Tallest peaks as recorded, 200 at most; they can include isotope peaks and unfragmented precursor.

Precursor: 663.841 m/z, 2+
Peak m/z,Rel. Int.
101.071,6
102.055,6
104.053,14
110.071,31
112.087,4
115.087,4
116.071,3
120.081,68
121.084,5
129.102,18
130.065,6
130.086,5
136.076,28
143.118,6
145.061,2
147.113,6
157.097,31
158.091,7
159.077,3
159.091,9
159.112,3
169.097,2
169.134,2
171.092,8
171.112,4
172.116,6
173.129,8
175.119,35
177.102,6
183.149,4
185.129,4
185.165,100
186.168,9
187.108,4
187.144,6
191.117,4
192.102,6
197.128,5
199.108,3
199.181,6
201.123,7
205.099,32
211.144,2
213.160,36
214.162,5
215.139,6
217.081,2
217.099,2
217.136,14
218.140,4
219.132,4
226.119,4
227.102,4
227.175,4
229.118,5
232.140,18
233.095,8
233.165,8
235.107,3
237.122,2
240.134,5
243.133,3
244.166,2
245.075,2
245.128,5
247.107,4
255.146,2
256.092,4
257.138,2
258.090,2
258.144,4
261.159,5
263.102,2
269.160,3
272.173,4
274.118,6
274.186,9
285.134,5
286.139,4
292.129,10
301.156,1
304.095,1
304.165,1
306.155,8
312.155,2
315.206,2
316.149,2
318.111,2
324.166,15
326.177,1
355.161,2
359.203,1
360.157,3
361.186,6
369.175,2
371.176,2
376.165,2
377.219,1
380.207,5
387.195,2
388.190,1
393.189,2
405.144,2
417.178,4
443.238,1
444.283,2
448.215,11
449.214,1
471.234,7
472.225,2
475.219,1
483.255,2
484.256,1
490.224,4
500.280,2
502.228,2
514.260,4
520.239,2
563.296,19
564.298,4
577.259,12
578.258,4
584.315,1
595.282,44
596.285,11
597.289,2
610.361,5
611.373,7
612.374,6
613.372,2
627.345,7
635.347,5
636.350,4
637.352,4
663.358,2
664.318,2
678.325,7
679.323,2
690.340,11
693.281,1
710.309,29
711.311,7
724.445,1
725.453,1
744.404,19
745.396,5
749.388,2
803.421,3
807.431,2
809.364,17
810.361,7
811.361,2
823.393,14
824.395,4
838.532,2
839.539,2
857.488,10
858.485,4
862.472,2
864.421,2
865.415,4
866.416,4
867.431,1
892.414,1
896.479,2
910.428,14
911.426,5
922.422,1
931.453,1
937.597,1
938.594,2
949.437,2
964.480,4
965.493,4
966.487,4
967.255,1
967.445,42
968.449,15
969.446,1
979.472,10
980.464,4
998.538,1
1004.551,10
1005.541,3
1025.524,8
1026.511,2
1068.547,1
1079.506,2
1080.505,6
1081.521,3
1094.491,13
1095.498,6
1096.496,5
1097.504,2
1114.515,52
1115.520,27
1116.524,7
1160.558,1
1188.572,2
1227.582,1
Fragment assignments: Imm-E at 102.055, Imm-R-NH3 at 112.087, Imm-F at 120.081, Imm-F+i at 121.084, int GS at 145.061, y1-NH3 at 158.091, int SL-CO at 173.129, y1 at 175.119, int FG-CO at 177.102, a2 at 185.165, a2+i at 186.168, int SL at 201.123, int FG at 205.099, b2 at 213.160, b2+i at 214.162, int SE at 217.081, int FS-H2O at 217.099, int LD at 229.118, y2 at 232.140, int IF-CO at 233.165, int FS at 235.107, int GSL-H2O at 240.134, int GSL at 258.144, int IF at 261.159, int DF at 263.102, int FGS-H2O at 274.118, int FGS at 292.129, int SLD at 316.149, y3 at 361.186, y4 at 448.215, y4+i at 449.214, y9-H2O(2+) at 475.219, y5 at 595.282, y5+i at 596.285, y5+2i at 597.289, y6-NH3 at 693.281, y6 at 710.309, y6+i at 711.311, y7 at 823.393, y7+i at 824.395, y8-H2O at 892.414, y8 at 910.428, y8+i at 911.426, y9-H2O at 949.437, b9 at 966.487, y9 at 967.445, y9+i at 968.449, y9+2i at 969.446, y10 at 1114.515, y10+i at 1115.520, y10+2i at 1116.524
Rank 1: VIFGSLDFSEGR (confidence 99%)
Modified residues: none
Formula: C60H91N15O19
Calculated mass: 1325.6616 Da
Intensity explained: 49%
Bonds covered: 10 of 11
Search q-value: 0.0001
Protein: Oligosaccharyl transferase subunit (NCU03995, Q7RXI8)
Protein positions: 101-112
Neutral mass: 1325.667 Da
Residues whose order the peaks leave open: V1-I2

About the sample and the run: The specimen is from Neurospora crassa. Conditions of this sample: strain: FGSC 2489; genotype: wild type; medium: Vogel's salts, pre-grown on 2% sucrose; treatment: glucomannodextrins; dose: 2 mM; time: 2 minute. Protease used: trypsin. The mass spectrometer used for acquisition was Q Exactive.